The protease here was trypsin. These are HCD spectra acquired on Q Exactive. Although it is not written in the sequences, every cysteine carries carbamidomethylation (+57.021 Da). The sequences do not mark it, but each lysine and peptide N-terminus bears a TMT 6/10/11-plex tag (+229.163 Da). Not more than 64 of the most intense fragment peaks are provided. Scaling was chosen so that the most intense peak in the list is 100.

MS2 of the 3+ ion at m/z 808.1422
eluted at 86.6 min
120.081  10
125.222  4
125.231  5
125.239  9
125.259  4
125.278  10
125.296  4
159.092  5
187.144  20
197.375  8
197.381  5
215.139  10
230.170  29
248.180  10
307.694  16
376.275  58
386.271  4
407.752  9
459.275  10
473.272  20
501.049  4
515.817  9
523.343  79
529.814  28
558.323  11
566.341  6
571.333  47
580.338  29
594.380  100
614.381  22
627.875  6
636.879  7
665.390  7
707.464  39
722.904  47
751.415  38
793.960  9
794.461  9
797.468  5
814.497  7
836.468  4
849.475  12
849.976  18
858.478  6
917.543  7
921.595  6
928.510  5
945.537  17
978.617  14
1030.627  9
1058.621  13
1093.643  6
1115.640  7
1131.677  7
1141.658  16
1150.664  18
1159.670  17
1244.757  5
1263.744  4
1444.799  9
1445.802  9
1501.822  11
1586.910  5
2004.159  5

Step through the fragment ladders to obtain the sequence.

The precursor's neutral mass is 2421.405 Da, given m/z 808.1422 and charge 3+.

With water plus a proton (19.018) as the starting point, the y ladder from the C-terminus reads:
y1 376.275: +357.257 = K(+229.16)
y2 523.343: +147.068 = F
y3 594.380: +71.037 = A
y4 707.464: +113.084 = L/I
y6 921.595: +214.131 = possibly L/I + T
y7 978.617: +57.022 = G
y8 1093.643: +115.026 = D
y9 1150.664: +57.021 = G
y10 1263.744: +113.080 = L/I
Beyond the last y ion, up to the whole peptide (MH+): 1158.67 = a stretch of undetermined residues

b series, read from the N-terminus, starting from a proton (1.007):
b1 386.271: +385.264 = R with the terminal +229.16
b3 614.381: +228.110 = possibly D + L/I, or E + V, or M + P
b5 814.497: +200.116 = possibly L/I + S, or T + V
b6 945.537: +131.040 = M
b7 1058.621: +113.084 = L/I
b8 1159.670: +101.049 = T
b? 1444.799: +285.129 = possibly E + R, or V + W
b? 1501.822: +57.023 = G

That gives R{228.110}{200.116}MLTLGDG{214.131}LAFK; these steps do not settle the rest. Each L may be isoleucine.

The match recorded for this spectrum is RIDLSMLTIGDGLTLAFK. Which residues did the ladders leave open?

228.110 = ID (calculated 228.111)
200.116 = LS (calculated 200.116)
214.131 = LT (calculated 214.132)
The peptide's calculated mass is 2421.407 Da.

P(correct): 99%
Annotation:
y1 376.275
y2 523.343
y3 594.380
y4 707.464
y6 921.595
y7 978.617
y8 1093.643
y9 1150.664
y10 1263.744
b1 386.271
b3 614.381
b3++ 307.694
b5 814.497
b5++ 407.752
b6 945.537
b6++ 473.272
b7 1058.621
b7++ 529.814
b8 1159.670
b8++ 580.338
b9++ 636.879
b10++ 665.390
b11 1444.799
b11++ 722.904
b12 1501.822
b12++ 751.415
b14++ 858.478
b5-NH3 797.468
b6-NH3 928.510
b8-H2O 1141.658
b8-H2O++ 571.333
b9-H2O++ 627.875
b14-H2O++ 849.475
a6 917.543
a7 1030.627
a8 1131.677
internal-LT-CO 187.144
internal-LT 215.139
imm(F) 120.081
cleaved tag 230.170
b14-H2O++ 13C 849.976
b11 13C 1445.802